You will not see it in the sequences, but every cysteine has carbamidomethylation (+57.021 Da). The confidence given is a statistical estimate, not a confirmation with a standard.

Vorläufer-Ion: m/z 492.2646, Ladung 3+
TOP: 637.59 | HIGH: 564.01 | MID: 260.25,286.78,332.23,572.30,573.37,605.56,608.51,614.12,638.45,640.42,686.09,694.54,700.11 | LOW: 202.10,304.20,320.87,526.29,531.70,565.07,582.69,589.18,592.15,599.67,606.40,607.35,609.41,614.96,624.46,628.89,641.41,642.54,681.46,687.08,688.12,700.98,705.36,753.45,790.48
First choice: SNFM[Oxidation]ILINHELK [confident]
Mods: oxidation on M4
Calculated mass: 1473.7650 Da
Explained intensity: 54%
Bond coverage: 7 of 11
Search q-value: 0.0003
Order not fixed by the main ion series: M4-L6, H9-E10, L11-K12
Fragment ions:
m/z 202.10: b2
m/z 260.25: y2
m/z 526.29: y4
m/z 564.01: y9(2+)
m/z 608.51: b10(2+)
m/z 637.59: y10(2+)
m/z 640.42: y5
m/z 641.41: y5 isotope
m/z 694.54: y11(2+)
m/z 705.36: b6-17
m/z 753.45: y6

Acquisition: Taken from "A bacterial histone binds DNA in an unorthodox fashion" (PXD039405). Conditions of this sample: organism: Bdellovibrio bacteriovorus; material: cells; extract: sucrose gradient top fraction (soluble cytosolic proteins); method: LTQ Orbitrap Velos, CID, 120 min stepped gradient. Proteolytic enzyme: trypsin. Fragmentation by CID. MS2 resolution: low (0.5 m/z tolerance).